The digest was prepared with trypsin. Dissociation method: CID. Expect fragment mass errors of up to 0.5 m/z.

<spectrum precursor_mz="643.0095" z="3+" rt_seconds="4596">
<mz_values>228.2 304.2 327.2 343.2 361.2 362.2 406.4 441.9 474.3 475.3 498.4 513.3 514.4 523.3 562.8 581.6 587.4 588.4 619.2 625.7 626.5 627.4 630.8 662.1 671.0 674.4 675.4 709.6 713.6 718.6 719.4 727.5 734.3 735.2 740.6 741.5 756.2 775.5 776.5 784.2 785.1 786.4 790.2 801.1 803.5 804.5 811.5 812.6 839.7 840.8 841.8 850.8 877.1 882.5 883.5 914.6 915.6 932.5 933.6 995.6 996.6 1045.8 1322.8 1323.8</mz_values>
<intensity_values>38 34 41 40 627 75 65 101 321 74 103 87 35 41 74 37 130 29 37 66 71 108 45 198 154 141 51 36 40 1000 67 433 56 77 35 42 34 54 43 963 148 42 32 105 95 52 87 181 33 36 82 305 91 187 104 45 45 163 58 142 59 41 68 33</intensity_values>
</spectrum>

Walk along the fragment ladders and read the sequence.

Precursor record: m/z 643.0095 | charge 3+ | neutral mass 1926.007 Da.

Reading from the C-terminal end, the y series starts at water plus a proton (19.018):
y2 304.2: +285.2 = tentatively E + R, or V + W, order unknown
y3 361.2: +57.0 = G
y4 474.3: +113.1 = L/I
y5 587.4: +113.1 = L/I
y6 674.4: +87.0 = S
y7 803.5: +129.1 = E
y8 932.5: +129.0 = E
Interval from the last y ion to the full peptide (MH+): 994.5 = a gap (residues unknown)

The b ions, taken from the N-terminus, build up from a proton (1.007):
b2 228.2: +227.2 = tentatively A + R, or K/Q + V, or L/I + N, order unknown
b3 327.2: +99.0 = V
b(n) 513.3: +186.1 = tentatively W, or A + D, or E + G, or S + V, order unknown
b(n) 626.5: +113.2 = L/I
b(n) 740.6: +114.1 = N
b(n) 811.5: +70.9 = A
b(n) 882.5: +71.0 = A
b(n) 995.6: +113.1 = L/I

Putting the steps together: [227.2]V[186.1]LNAALEESLLG[285.2]. This is not a full sequence. Leu and Ile weigh the same, so both are written L.

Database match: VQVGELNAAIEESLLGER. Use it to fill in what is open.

Gap 227.2 -> VQ (227.127)
Gap 186.1 -> GE (186.064)
Gap 285.2 -> ER (285.144)
Peptide mass: 1926.006 Da (calculated).

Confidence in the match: 99%
Peak identities: 304.2 y2 +ER | 361.2 y3 +G | 474.3 y4 +L | 587.4 y5 +L | 674.4 y6 +S | 803.5 y7 +E | 932.5 y8 +E | 523.3 y9²⁺ +I | 801.1 y15²⁺ | 850.8 y16²⁺ +V | 228.2 b2 +VQ | 327.2 b3 +V | 513.3 b5 +GE | 626.5 b6 +L | 740.6 b7 +N | 811.5 b8 +A | 882.5 b9 +A | 441.9 b9²⁺ | 995.6 b10 +I | 498.4 b10²⁺ | 562.8 b11²⁺ +E | 627.4 b12²⁺ +E | 671.0 b13²⁺ +S | 727.5 b14²⁺ +L | 784.2 b15²⁺ +L | 812.6 b16²⁺ +G | 877.1 b17²⁺ +E | 343.2 y3-H2O | 786.4 y7-NH3 | 1322.8 b13-H2O | 662.1 b13-H2O²⁺ | 718.6 b14-H2O²⁺ | 362.2 y3 isotope | 475.3 y4 isotope | 588.4 y5 isotope | 675.4 y6 isotope | 804.5 y7 isotope | 883.5 b9 isotope | 933.6 y8 isotope | 996.6 b10 isotope | 1323.8 b13-H2O isotope